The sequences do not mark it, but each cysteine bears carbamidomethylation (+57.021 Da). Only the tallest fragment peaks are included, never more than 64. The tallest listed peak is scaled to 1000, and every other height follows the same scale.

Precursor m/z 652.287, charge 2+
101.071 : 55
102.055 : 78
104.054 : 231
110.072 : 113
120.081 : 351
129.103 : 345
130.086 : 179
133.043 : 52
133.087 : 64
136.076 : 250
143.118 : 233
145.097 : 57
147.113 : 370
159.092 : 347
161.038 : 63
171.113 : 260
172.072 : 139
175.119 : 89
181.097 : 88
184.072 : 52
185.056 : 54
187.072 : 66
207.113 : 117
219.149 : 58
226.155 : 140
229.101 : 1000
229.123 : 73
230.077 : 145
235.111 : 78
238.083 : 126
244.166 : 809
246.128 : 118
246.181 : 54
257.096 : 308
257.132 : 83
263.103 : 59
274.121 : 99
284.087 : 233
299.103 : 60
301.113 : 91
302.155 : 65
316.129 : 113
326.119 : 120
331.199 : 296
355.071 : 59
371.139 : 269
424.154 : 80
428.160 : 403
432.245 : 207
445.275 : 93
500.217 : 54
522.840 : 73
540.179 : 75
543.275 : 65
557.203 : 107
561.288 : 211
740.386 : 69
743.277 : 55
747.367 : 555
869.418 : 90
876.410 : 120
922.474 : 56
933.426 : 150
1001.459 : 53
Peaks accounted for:
244.166,y_2+
747.367,y_6+
428.160,b_4+
147.113,y_1+
159.092,imm. W
129.103,y_1-H2O+
331.199,y_3+
371.139,b_3+
284.087,int(N[Ammonia-loss]GE)
561.288,y_5+
432.245,y_4+
130.086,y_1-NH3+
933.426,y_8+
226.155,y_2-H2O+
876.410,y_7+
246.128,a_2+
316.129,int(EW)
557.203,b_5+
274.121,b_2+
102.055,imm. E
540.179,b_5-NH3+
187.072,int(GE)
543.275,y_5-H2O+
743.277,b_6+
133.043,a_1+
Proposed peptide: CLN[Ammonia-loss]GEWETSPK
Est. probability: 75%
Precursor neutral mass: 1302.559 Da

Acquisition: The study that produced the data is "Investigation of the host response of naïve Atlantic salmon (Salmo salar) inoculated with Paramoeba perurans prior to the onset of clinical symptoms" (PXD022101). Sample origin: Salmo salar. Experimental condition: material: blood serum. The peptides result from digestion with trypsin. Tandem mass spectra were obtained on Q Exactive by means of HCD fragmentation.